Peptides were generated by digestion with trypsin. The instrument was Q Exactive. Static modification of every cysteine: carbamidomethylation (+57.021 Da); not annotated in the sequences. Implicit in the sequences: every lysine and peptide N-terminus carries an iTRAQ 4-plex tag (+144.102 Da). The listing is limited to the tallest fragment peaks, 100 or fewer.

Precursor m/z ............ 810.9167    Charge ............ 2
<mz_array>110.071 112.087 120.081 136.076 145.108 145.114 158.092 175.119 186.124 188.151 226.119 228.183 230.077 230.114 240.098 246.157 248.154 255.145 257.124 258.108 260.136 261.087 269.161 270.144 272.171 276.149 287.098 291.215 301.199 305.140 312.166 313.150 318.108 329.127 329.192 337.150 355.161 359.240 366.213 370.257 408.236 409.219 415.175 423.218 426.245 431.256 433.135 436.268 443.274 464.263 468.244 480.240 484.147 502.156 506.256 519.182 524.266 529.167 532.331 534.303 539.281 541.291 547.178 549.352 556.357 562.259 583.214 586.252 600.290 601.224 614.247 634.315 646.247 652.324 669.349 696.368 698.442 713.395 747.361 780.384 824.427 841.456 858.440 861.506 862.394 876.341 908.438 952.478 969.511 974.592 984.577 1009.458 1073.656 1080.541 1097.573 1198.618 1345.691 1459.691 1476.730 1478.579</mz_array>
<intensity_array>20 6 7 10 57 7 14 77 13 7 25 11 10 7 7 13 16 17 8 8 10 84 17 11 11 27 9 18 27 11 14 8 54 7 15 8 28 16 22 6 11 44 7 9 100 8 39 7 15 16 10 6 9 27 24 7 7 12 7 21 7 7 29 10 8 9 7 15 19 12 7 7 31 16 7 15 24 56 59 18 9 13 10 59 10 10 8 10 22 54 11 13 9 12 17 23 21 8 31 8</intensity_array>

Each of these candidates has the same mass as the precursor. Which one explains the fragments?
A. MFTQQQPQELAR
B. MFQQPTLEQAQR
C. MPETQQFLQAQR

Option A.

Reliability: 0.99
Matched peaks: 112.087 R-NH3 immonium, 120.081 F immonium, 145.108 whole tag, 158.092 y1-NH3, 175.119 y1, 246.157 y2, 248.154 a1, 276.149 b1, 337.150 internal-PQE-H2O, 355.161 internal-PQE, 359.240 y3, 423.218 b2, 468.244 internal-PQEL, 506.256 b3-H2O, 524.266 b3, 539.281 internal-PQELA, 634.315 b4-H2O, 652.324 b4, 696.368 y6-NH3, 713.395 y6, 780.384 b5, 824.427 y7-NH3, 841.456 y7, 908.438 b6, 952.478 y8-NH3, 969.511 y8, 1080.541 y9-NH3, 1097.573 y9, 1198.618 y10, 1345.691 y11